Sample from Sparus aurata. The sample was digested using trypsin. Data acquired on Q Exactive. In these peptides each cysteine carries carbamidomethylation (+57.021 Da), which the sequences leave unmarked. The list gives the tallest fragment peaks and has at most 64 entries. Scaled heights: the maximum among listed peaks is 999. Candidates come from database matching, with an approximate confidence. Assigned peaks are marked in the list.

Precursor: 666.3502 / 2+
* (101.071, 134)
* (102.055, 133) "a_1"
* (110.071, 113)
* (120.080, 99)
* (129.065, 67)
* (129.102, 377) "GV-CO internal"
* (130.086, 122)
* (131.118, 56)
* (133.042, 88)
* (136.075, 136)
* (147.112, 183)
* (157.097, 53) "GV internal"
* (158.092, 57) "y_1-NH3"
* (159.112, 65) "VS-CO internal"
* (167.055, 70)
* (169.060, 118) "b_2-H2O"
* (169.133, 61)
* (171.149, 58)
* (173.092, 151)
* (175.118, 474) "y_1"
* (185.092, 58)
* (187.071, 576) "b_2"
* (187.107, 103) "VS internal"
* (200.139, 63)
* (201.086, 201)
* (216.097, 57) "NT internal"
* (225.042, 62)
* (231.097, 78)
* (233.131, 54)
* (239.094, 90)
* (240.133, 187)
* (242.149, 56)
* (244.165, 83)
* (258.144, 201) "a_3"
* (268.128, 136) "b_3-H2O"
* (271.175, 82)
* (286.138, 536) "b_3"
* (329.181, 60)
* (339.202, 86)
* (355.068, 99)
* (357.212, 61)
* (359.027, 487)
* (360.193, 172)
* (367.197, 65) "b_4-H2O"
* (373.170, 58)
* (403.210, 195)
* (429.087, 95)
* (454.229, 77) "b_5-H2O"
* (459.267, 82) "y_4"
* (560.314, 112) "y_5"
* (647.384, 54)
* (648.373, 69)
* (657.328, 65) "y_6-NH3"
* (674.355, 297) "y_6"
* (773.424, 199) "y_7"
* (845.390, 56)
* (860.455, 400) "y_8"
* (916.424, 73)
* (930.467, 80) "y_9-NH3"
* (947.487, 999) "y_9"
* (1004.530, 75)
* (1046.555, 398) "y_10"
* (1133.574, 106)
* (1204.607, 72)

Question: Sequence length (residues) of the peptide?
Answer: 13 amino acid residues.

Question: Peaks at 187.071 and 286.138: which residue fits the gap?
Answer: The residue matching the gap of 99.067 is valine (V), residue mass 99.068.

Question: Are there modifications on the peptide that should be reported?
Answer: None.

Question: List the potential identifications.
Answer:
- EGVVSSVNTVANR | 99%